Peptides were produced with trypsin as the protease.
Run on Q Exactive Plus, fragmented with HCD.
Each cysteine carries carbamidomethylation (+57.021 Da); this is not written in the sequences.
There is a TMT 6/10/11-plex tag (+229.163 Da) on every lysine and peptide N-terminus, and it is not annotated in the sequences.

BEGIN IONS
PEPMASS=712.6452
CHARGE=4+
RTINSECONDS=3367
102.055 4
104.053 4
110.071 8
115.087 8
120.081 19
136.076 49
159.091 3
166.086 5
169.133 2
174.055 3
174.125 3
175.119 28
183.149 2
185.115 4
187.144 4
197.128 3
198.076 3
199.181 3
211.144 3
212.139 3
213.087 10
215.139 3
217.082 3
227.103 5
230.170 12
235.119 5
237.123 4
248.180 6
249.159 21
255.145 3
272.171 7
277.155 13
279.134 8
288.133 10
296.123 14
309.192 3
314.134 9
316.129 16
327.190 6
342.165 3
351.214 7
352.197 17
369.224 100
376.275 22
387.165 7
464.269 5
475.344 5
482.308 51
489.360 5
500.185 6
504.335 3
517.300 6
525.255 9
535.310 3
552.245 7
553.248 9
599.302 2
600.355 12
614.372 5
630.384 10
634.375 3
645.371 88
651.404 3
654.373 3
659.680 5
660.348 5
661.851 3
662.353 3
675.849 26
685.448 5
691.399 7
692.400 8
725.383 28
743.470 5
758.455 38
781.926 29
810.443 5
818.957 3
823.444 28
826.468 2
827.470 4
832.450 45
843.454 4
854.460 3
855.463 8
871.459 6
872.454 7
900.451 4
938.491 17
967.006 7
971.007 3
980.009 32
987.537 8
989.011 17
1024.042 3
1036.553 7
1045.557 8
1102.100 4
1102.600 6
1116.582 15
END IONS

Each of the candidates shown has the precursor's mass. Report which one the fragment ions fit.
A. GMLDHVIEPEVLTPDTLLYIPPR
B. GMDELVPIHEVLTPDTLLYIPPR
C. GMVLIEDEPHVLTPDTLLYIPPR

C, namely GMVLIEDEPHVLTPDTLLYIPPR. Matched b and y ion counts: 16 for A, 17 for B and 21 for C.

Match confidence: 99%
Fragment ions:
ion	m/z
immonium E	102.055
immonium M	104.053
immonium H	110.071
immonium Y	136.076
y1	175.119
int(IP-CO)	183.149
y3++	185.115
int(LT-CO)	187.144
int(LT-H2O)	197.128
int(IP)	211.144
int(PD)	213.087
int(LT)	215.139
int(DT)	217.082
int(EP)	227.103
cleaved tag	230.170
int(PH)	235.119
int(LY-CO)	249.159
y2-NH3	255.145
y2	272.171
int(LY)	277.155
int(TPD-H2O)	296.123
int(TPD)	314.134
y3-H2O	351.214
y3-NH3	352.197
y3	369.224
y4	482.308
b3	517.300
y9-H2O++	535.310
b4	630.384
y5	645.371
b10++	675.849
b11++	725.383
b5	743.470
y6	758.455
b12++	781.926
b13-H2O++	823.444
b13++	832.450
y22+++	854.460
b15++	938.491
b16-H2O++	980.009
b7	987.537
b16++	989.011
b17-H2O++	1036.553
b17++	1045.557
b18++	1102.100
b18++ 13C	1102.600
b8	1116.582